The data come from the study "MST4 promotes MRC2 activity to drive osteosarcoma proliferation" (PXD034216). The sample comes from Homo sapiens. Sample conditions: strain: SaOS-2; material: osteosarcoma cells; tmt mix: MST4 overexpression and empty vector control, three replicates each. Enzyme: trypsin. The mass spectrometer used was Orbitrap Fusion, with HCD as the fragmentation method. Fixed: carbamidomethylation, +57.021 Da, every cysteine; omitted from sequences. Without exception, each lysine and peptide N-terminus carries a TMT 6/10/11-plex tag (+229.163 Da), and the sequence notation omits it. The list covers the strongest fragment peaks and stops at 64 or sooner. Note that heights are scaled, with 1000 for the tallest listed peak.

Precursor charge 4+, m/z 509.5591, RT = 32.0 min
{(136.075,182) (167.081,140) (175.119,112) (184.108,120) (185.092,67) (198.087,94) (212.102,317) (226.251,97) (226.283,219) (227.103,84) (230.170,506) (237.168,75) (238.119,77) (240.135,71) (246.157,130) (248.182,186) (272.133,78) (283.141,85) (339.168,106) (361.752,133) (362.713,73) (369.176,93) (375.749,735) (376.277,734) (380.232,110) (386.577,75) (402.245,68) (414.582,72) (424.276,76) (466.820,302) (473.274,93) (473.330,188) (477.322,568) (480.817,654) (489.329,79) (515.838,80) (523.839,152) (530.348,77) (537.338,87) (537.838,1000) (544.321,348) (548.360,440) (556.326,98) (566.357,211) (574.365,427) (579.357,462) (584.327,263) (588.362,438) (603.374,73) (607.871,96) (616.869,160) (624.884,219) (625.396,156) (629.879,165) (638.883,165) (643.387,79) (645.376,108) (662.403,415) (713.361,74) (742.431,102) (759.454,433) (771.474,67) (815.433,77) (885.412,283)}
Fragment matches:
376.28 → y1 +K
477.32 → y2 +T
548.36 → y3 +A
662.40 → y4 +N
759.45 → y5 +P
380.23 → y5++
375.75 → b2++ +YK
424.28 → b3++ +P
480.82 → b4++ +L
537.84 → b5++ +N
588.36 → b6++ +T
638.88 → b7++ +T
530.35 → y3-H2O
645.38 → y4-NH3
742.43 → y5-NH3
579.36 → b6-H2O++
629.88 → b7-H2O++
184.11 → PN-CO internal
212.10 → PN internal
283.14 → PNA internal
136.08 → Y immonium
230.17 → whole tag
Candidate peptides:
1. YKPLNTTPNATK (confident)
Monoisotopic mass: 2034.2082 Da; Mass error: -0.4 ppm; Bonds covered: 10 of 11; Protein match: Serine/threonine-protein phosphatase 1 regulatory subunit 10 (PPP1R10, Q96QC0); Measured neutral mass: 2034.207 Da; Stretches of unproven order: Y1-K2